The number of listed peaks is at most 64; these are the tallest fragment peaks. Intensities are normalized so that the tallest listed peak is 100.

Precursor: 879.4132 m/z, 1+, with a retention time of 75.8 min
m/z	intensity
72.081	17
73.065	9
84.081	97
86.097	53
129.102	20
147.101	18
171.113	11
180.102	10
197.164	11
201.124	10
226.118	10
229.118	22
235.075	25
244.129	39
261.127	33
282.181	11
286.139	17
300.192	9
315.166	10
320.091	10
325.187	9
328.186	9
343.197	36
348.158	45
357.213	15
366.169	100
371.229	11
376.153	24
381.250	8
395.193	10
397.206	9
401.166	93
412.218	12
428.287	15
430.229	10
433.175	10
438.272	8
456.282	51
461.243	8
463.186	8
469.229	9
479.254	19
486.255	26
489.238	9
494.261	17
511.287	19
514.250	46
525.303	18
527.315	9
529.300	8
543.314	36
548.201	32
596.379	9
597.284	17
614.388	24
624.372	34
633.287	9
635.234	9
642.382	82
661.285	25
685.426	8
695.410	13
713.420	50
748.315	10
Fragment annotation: y(3) = 366.169, y(4) = 479.254, b(3) = 286.139, b(4) = 401.166, b(5) = 514.250, b(6) = 661.285, b(7) = 748.315, y(2)-H2O = 201.124, y(3)-H2O = 348.158, y(4)-H2O = 461.243, b(6)-CH4SO = 597.284, a(5) = 486.255, a(6) = 633.287, int DIM[+15.9949] = 376.153, int DIM[+15.9949]S = 463.186, int IDIM[+15.9949] = 489.238, Imm-L/I = 86.097
Sequence: GDIDIM[+15.9949]SL
Assignment confidence: 90%
Competing matches: AVDDIM[+15.9949]VT (prob. 5%)
Modifications: oxidation on M6
Calculated monoisotopic mass: 878.4055 Da
Error: +0.4 ppm
Explained intensity: 35%
Cleavages seen: 5 of 7
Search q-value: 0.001
Source protein: Allograft inflammatory factor 1 (AIF1, P55008)
Neutral mass: 878.406 Da
Residues the ladder does not order: G1-I3

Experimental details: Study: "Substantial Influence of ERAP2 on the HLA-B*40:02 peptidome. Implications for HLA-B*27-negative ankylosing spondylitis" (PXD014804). Sample: Homo sapiens. Sample preparation did not include digestion with a protease. Spectra were acquired by HCD fragmentation; the instrument was Q Exactive.